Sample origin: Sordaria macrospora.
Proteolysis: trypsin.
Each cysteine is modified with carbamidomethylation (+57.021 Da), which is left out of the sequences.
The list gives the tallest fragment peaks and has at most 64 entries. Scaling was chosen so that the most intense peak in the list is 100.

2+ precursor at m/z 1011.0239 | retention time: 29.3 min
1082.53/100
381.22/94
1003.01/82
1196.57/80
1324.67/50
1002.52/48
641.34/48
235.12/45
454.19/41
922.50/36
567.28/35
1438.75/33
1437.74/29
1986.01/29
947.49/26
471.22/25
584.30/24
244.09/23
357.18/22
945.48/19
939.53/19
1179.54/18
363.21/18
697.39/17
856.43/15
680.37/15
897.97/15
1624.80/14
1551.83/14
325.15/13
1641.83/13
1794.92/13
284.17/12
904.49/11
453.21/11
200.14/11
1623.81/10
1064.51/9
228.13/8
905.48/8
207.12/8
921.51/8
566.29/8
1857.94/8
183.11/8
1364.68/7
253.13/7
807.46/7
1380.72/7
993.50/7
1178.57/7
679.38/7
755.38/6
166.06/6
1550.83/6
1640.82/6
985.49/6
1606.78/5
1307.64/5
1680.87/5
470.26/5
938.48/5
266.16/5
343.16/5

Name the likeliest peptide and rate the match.
#1 QVNELLKNPETNPYPHK, 0.99

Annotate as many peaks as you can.
284.17,y2+
381.22,y3+
641.34,y5+
755.38,y6+
856.43,y7+
1082.53,y9+
1196.57,y10+
1324.67,y11+
1437.74,y12+
1550.83,y13+
228.13,b2+
471.22,b4+
584.30,b5+
697.39,b6+
939.53,b8+
470.26,b8++
1380.72,b12+
1640.82,b14+
266.16,y2-H2O+
363.21,y3-H2O+
1064.51,y9-H2O+
1178.57,y10-H2O+
1179.54,y10-NH3+
1307.64,y11-NH3+
938.48,y16-NH3++
325.15,b3-NH3+
453.21,b4-H2O+
454.19,b4-NH3+
566.29,b5-H2O+
567.28,b5-NH3+
679.38,b6-H2O+
680.37,b6-NH3+
807.46,b7-H2O+
921.51,b8-H2O+
922.50,b8-NH3+
1623.81,b14-NH3+
200.14,a2+
1002.52,p-NH3++
207.12,int PH-CO
235.12,int PH
244.09,int NE
343.16,int VNE
357.18,int NEL
1438.75,y12+ isotope

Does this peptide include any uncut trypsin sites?
Total missed: 1 (after K7).

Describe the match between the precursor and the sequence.
The m/z should be 1011.0262 in theory, so the error is -2.2 ppm.

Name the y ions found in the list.
y2, y3, y5, y6, y7, y9, y10, y11, y12 and y13.